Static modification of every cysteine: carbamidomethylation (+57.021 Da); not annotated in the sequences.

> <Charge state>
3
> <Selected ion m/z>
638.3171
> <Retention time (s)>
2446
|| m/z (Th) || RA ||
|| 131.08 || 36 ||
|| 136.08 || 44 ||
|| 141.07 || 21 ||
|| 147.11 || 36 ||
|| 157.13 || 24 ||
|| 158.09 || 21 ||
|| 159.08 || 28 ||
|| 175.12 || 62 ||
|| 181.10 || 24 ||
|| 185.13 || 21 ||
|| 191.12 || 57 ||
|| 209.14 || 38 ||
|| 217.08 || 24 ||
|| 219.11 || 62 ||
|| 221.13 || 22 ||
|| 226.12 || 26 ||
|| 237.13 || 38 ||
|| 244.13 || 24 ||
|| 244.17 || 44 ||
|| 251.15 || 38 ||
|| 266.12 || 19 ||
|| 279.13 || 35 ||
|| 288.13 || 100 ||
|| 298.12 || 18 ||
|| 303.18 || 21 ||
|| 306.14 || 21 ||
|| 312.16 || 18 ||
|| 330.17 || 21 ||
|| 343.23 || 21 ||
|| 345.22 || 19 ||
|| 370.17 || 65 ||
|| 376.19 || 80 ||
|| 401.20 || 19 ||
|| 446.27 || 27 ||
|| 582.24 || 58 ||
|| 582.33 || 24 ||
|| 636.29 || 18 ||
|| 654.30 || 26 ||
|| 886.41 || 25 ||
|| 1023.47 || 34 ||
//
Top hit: GTFAALSELHCDKLHVD (prob. 80%); other (prob. 20%)
Neutral mass: 1911.929 Da
Annotation: 288.13 (b3-H2O), 370.17 (y3), 131.08 (a2), 1023.47 (y8), 159.08 (b2), 886.41 (y7), 141.07 (b2-H2O), 306.14 (b3), 330.17 (internal LSE), 401.20 (internal ALSE), 312.16 (internal LSE-H2O)

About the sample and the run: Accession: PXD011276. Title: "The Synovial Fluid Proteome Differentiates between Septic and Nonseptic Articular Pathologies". Sample origin: Equus caballus. Experimental condition: material: synovial fluid; health: osteoarthritis; extract: ProteoMiner low-abundance protein enrichment, on-bead tryptic digest. The digesting enzyme was trypsin. Source instrument: Q Exactive.